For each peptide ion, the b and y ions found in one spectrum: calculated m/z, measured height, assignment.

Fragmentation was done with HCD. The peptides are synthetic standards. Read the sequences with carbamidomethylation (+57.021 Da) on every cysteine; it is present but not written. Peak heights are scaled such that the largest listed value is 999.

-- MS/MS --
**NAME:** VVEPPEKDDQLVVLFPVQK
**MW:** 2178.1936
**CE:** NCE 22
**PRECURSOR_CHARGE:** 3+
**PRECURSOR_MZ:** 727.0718
mz	RA	annotation
147.113	60	y1
199.144	400	b2
275.171	40	y2
328.187	340	b3
366.226	20	y6(2+)
374.240	10	y3
415.760	100	y7(2+)
425.239	20	b4
465.295	80	y8(2+)
471.293	430	y4
569.275	360	b10(2+)
618.361	999	y5
625.817	809	b11(2+)
651.335	30	b6
675.351	779	b12(2+)
724.885	480	b13(2+)
731.445	689	y6
781.427	140	b14(2+)
830.513	929	y7
854.961	40	b15(2+)
877.988	40	y15(2+)
926.514	559	y16(2+)
929.582	300	y8
991.036	150	y17(2+)
1009.484	20	b9
1042.666	40	y9
1137.542	200	b10
1250.626	200	b11
1349.695	70	b12
1448.763	10	b13
1708.916	10	b15

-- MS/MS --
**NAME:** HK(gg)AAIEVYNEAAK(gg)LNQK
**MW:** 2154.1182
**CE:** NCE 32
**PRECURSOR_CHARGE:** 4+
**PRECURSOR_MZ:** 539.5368
mz	RA	annotation
147.113	210	y1
261.643	190	b4(2+)
275.171	140	y2
296.175	60	y7(3+)
318.185	110	b5(2+)
372.722	110	y5(2+)
380.204	200	b2
382.706	200	b6(2+)
389.214	649	y3
408.240	160	y6(2+)
432.240	150	b7(2+)
443.759	100	y7(2+)
451.241	140	b3
502.298	939	y4
508.280	140	y8(2+)
513.772	90	b8(2+)
522.278	999	b4
565.302	260	y9(2+)
570.793	100	b9(2+)
635.362	589	b5
646.833	460	y10(2+)
696.367	110	y11(2+)
744.436	589	y5
760.889	80	y12(2+)
764.405	789	b6
815.473	999	y6
863.473	410	b7
886.510	899	y7
1015.553	440	y8
1026.537	120	b8
1129.596	340	y9
1140.580	70	b9
1292.659	100	y10

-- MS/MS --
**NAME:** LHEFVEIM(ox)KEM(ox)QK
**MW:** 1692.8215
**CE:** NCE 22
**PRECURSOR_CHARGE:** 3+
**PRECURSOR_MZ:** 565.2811
mz	RA	annotation
147.113	19	y1
251.150	471	b2
380.193	113	b3
413.694	38	y6(2+)
470.236	132	y7(2+)
534.757	38	y8(2+)
551.249	38	y4
584.291	38	y9(2+)
626.330	38	b5
657.825	170	y10(2+)
679.344	38	y5
722.347	999	y11(2+)
755.372	94	b6
790.876	57	y12(2+)
826.380	38	y6

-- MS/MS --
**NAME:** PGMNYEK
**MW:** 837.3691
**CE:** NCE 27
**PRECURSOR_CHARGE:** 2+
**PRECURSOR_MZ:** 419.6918
mz	RA	annotation
147.113	190	y1
155.081	160	b2
276.155	70	y2
286.122	30	b3
400.165	100	b4
439.219	60	y3
553.262	90	y4
563.228	80	b5
684.302	190	y5
692.271	60	b6
741.324	999	y6

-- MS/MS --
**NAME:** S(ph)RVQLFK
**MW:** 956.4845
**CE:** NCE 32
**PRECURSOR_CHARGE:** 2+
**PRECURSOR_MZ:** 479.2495
mz	RA	annotation
147.113	999	y1
276.121	70	b4(2+)
294.181	639	y2
324.107	20	b2
395.750	250	y6(2+)
407.265	100	y3
423.175	30	b3
535.324	30	y4
551.234	260	b4
634.392	70	y5
664.318	220	b5
811.386	50	b6

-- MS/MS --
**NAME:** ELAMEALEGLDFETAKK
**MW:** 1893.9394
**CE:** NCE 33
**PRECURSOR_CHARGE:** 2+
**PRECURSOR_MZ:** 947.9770
mz	RA	annotation
147.113	110	y1
243.134	470	b2
275.208	150	y2
314.171	789	b3
346.245	130	y3
445.212	180	b4
447.293	300	y4
569.293	20	y10(2+)
574.254	180	b5
576.335	130	y5
625.835	30	y11(2+)
645.291	320	b6
661.354	40	y12(2+)
723.404	390	y6
725.875	60	y13(2+)
758.375	100	b7
791.395	120	y14(2+)
826.914	170	y15(2+)
838.430	270	y7
883.456	30	y16(2+)
887.418	70	b8
944.439	60	b9
951.515	130	y8
1008.536	999	y9
1137.579	849	y10
1250.663	579	y11
1321.700	679	y12
1450.742	420	y13
1581.783	190	y14
1652.820	100	y15

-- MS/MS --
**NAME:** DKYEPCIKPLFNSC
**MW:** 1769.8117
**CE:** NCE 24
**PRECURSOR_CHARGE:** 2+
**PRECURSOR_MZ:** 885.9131
mz	RA	annotation
179.048	130	y1
244.129	190	b2
266.081	120	y2
380.123	90	y3
407.193	180	b3
527.192	80	y4
536.235	759	b4
618.299	90	y10(2+)
633.288	30	b5
682.820	10	y11(2+)
696.355	20	b11(2+)
737.329	430	y6
753.376	140	b12(2+)
764.352	50	y12(2+)
793.319	30	b6
796.893	200	b13(2+)
828.400	180	y13(2+)
865.424	270	y7
906.403	270	b7
978.508	30	y8
1034.498	270	b8
1138.538	40	y9
1235.591	999	y10
1244.634	80	b10
1364.634	180	y11
1391.703	90	b11
1505.746	30	b12
1527.697	160	y12

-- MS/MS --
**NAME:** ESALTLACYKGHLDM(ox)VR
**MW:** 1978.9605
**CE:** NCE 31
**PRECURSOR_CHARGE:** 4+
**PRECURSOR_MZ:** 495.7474
mz	RA	annotation
175.119	30	y1
217.082	40	b2
393.700	10	y6(2+)
421.223	50	y3
422.211	10	y7(2+)
432.206	40	y10(3+)
455.885	180	y11(3+)
482.247	10	b13(3+)
486.258	60	y8(2+)
493.580	210	y12(3+)
527.262	260	y13(3+)
536.250	60	y4
564.957	50	y14(3+)
567.790	150	y9(2+)
647.805	360	y10(2+)
649.334	70	y5
683.324	999	y11(2+)
739.866	200	y12(2+)
786.393	40	y6
790.390	210	y13(2+)
843.414	110	y7
846.932	10	y14(2+)
971.509	30	y8

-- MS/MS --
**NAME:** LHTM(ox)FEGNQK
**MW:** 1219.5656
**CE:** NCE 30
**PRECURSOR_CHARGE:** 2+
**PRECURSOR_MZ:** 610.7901
mz	RA	annotation
147.113	230	y1
251.150	999	b2
275.171	70	y2
352.198	130	b3
446.236	130	y4
473.708	20	b8(2+)
499.233	50	b4
554.248	480	y9(2+)
575.278	60	y5
646.302	40	b5
722.347	100	y6
775.344	70	b6
869.382	150	y7
946.409	80	b8
970.430	639	y8
1074.467	40	b9

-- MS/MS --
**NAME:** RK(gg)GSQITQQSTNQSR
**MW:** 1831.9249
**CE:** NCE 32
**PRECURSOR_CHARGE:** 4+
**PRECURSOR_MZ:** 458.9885
mz	RA	annotation
175.119	150	y1
252.630	40	y4(2+)
262.151	210	y2
336.183	210	b5(2+)
390.210	430	y3
392.725	150	b6(2+)
399.246	60	b2
443.249	360	b7(2+)
504.252	999	y4
507.278	200	b8(2+)
543.300	130	b4
571.307	60	b9(2+)
605.300	819	y5
671.358	739	b5
692.332	619	y6
784.442	390	b6
820.391	240	y7
885.490	160	b7
1013.549	80	b8

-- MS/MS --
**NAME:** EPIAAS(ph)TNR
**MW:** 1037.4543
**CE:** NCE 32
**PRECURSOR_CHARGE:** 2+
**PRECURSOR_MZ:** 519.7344
mz	RA	annotation
175.119	210	y1
227.103	110	b2
289.162	130	y2
340.187	40	b3
350.145	200	y6(2+)
390.210	280	y3
406.687	40	y7(2+)
411.224	70	b4
455.213	150	y8(2+)
557.208	649	y4
628.245	360	y5
699.282	999	y6
812.366	360	y7